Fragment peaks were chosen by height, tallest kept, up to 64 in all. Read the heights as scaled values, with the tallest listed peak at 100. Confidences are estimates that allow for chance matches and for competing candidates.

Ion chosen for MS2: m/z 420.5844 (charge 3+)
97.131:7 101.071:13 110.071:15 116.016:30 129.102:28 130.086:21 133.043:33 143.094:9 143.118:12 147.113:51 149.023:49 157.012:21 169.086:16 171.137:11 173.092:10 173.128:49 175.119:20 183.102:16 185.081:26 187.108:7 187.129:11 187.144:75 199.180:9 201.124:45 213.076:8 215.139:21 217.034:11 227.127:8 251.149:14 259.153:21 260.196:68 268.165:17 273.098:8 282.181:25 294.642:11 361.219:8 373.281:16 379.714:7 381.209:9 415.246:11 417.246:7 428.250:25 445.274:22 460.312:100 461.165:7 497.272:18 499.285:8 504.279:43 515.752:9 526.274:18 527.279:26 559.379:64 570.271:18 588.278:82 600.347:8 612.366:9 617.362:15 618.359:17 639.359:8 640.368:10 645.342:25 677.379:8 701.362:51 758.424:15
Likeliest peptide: KGLEC[+57.0215]LVSILK (confident)
Monoisotopic mass: 1258.7319 Da | Precursor error: -0.4 ppm | Share of listed intensity explained: 53%
Ions assigned: 129.102 -> y1-H2O; 130.086 -> y1-NH3; 133.043 -> immonium C(cam); 147.113 -> y1; 173.128 -> internal SI-CO; 187.108 -> internal VS; 187.144 -> y3++; 201.124 -> internal SI; 260.196 -> y2; 282.181 -> b3-NH3; 294.642 -> b5++; 373.281 -> y3; 428.250 -> b4; 460.312 -> y4; 559.379 -> y5; 570.271 -> b5-H2O; 588.278 -> b5; 701.362 -> b6

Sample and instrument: In terms of species, the sample is from Homo sapiens. MS/MS acquired on Q Exactive.